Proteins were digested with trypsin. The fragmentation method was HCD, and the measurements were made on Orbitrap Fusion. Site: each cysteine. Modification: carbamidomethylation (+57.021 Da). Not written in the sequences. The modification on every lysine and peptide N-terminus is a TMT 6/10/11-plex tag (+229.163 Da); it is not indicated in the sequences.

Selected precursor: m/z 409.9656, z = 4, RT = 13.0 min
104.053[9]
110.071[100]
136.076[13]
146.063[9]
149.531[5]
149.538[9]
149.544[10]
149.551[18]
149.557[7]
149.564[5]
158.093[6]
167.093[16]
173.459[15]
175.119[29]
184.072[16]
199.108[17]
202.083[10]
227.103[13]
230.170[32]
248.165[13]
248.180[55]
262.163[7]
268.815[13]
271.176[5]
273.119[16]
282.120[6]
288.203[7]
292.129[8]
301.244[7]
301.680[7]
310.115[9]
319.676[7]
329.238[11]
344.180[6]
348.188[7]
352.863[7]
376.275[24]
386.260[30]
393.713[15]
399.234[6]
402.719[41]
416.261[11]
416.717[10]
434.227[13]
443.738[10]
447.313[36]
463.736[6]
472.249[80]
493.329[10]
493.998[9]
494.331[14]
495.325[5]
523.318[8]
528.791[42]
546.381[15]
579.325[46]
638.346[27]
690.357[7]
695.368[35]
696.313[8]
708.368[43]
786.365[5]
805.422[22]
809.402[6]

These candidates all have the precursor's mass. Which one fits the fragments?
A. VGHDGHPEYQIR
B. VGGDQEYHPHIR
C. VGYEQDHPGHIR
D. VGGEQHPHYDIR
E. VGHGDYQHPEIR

Answer: A

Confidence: 0.99
Annotated peaks: 110.071: imm. H; 136.076: imm. Y; 158.093: y1-NH3; 175.119: y1; 199.108: int(PE-CO); 227.103: int(PE); 230.170: intact tag; 262.163: b3^2; 271.176: y2-NH3; 288.203: y2; 292.129: int(YQ); 301.244: a1; 310.115: int(GHD); 319.676: b4^2; 329.238: b1; 348.188: b5^2; 386.260: b2; 399.234: y3-NH3; 416.261: y3; 416.717: b6^2; 495.325: a3; 523.318: b3; 579.325: y4; 638.346: b4; 690.357: y5-H2O; 695.368: b5; 708.368: y5; 805.422: y6